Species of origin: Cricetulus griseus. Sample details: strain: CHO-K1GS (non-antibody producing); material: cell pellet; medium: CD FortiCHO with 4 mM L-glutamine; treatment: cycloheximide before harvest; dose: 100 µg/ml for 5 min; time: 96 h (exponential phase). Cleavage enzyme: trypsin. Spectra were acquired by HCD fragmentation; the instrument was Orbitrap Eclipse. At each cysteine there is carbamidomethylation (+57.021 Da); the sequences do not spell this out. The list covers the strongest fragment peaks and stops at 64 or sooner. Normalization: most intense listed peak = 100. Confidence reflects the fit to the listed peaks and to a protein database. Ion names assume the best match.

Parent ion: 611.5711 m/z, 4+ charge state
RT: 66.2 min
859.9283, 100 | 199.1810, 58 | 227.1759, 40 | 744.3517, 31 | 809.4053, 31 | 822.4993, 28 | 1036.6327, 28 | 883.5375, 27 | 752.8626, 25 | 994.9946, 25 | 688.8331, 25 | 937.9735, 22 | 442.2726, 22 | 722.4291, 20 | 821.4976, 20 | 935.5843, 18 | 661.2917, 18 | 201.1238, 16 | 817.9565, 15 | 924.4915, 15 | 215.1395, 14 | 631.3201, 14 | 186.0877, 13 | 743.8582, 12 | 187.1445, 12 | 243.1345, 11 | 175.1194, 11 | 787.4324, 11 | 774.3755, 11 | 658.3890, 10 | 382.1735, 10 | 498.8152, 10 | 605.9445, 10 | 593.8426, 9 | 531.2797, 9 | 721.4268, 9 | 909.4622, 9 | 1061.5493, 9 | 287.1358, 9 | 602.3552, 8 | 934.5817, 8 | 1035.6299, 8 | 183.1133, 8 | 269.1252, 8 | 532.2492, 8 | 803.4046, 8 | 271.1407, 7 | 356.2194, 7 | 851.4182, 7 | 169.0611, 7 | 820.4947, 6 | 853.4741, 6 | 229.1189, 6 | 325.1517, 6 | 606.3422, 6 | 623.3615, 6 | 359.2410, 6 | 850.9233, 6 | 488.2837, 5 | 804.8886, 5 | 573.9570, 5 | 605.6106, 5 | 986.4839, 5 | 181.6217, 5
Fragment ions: 175.1194 [y1 +R], 359.2410 [y3 +AL], 488.2837 [y4 +E], 658.3890 [y6 +AV], 787.4324 [y7 +E], 924.4915 [y8 +H], 1061.5493 [y9 +H], 531.2797 [y9++], 631.3201 [y11++ +AE], 688.8331 [y12++ +D], 752.8626 [y13++ +Q], 809.4053 [y14++ +L], 859.9283 [y15++ +T], 909.4622 [y16++ +V], 937.9735 [y17++ +G], 994.9946 [y18++ +N], 227.1759 [b2 +LL], 356.2194 [b3 +E], 743.8582 [y13-H2O++], 744.3517 [y13-NH3++], 850.9233 [y15-H2O++], 851.4182 [y15-NH3++], 986.4839 [y18-NH3++], 199.1810 [a2], 183.1133 [internal-VT-H2O], 187.1445 [internal-TL-CO], 201.1238 [internal-VT], 215.1395 [internal-TL], 229.1189 [internal-EV], 243.1345 [internal-LE], 271.1407 [internal-VNG]
Proposed sequence: LLEVNGVTLQDAEHHEAVEALR
Certainty: 0.99
Also possible: -
Mods: none | Molecular formula: C105H171N31O36 | Precursor neutral mass: 2442.255 Da | Order not shown by the fragments: A12-E13, A17-V18, A20-L21